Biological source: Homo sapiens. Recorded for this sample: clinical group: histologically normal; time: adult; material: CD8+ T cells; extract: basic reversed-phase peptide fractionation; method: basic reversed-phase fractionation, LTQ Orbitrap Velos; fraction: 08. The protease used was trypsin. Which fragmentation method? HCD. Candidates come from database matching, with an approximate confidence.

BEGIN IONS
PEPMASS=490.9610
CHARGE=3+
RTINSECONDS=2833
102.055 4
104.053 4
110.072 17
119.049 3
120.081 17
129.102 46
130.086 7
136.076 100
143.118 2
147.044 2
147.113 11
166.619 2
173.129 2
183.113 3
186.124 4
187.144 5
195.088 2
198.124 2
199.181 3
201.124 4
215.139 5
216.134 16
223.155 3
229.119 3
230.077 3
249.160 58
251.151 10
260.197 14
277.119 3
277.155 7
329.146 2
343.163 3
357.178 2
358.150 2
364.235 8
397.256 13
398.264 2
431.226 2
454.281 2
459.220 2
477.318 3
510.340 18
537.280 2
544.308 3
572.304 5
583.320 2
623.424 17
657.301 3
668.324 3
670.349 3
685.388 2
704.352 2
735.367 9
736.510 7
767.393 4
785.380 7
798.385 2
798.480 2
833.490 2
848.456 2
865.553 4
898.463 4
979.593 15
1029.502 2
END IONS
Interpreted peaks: 147.113 y1 +K; 260.197 y2 +L; 397.256 y3 +H; 510.340 y4 +L; 623.424 y5 +L; 736.510 y6 +L; 865.553 y7 +E; 979.593 y8 +N; 277.155 b2 +YI; 735.367 b6; 848.456 b7 +L; 129.102 y1-H2O; 130.086 y1-NH3; 249.160 a2; 173.129 internal IS-CO; 183.113 internal IS-H2O; 198.124 internal SK-H2O; 201.124 internal IS; 216.134 internal SK; 223.155 internal LH-CO; 251.151 internal LH; 357.178 internal NEL; 364.235 internal LLH; 459.220 internal SKNE; 477.318 internal LLLH; 102.055 E immonium; 110.072 H immonium; 136.076 Y immonium
Assignment: YISKNELLLHLK, confident, 99%
Elemental formula: C69H115N17O18
Precursor error: +0.4 ppm
Protein match: Ras association domain-containing protein 2 (RASSF2, P50749)
Position in protein: 17-28